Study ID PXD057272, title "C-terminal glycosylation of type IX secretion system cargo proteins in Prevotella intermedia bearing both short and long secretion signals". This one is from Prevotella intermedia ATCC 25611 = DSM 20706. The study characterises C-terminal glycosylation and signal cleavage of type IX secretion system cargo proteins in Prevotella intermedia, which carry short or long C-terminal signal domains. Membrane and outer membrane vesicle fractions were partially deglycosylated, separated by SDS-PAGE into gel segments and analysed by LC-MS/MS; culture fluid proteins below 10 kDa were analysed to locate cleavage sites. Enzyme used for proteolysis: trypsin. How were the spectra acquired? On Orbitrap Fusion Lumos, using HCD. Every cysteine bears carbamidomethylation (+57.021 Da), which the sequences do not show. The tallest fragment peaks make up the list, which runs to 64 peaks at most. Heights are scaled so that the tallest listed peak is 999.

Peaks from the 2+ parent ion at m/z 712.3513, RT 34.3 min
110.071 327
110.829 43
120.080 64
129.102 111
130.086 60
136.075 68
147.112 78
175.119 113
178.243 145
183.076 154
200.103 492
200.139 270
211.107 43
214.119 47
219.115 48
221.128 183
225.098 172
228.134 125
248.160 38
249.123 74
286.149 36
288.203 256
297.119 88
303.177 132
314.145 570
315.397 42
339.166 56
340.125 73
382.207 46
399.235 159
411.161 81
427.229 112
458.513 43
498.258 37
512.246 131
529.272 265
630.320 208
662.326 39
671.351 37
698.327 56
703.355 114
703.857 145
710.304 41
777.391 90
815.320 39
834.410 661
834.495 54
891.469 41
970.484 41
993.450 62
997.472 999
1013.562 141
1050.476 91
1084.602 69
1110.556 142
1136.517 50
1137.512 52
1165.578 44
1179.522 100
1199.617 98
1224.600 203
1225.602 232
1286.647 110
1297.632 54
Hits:
1. AQNIYGFTPEQR [confident, 99%]
Stretches of unproven order: A1-Q2, P9-E10
Peak annotations:
y8	997.472
y7	834.410
b3	314.145
b2	200.103
int NI-CO	200.139
y4	529.272
y10 isotope	1225.602
y5	630.320
y10	1224.600
int FT-CO	221.128
a4	399.235
b2-NH3	183.076
y9	1110.556
y2	303.177
y4-NH3	512.246
int NI	228.134
y1	175.119
b4	427.229
y6	777.391
b3-NH3	297.119
int FT	249.123
Y immonium	136.075
F immonium	120.080
a3	286.149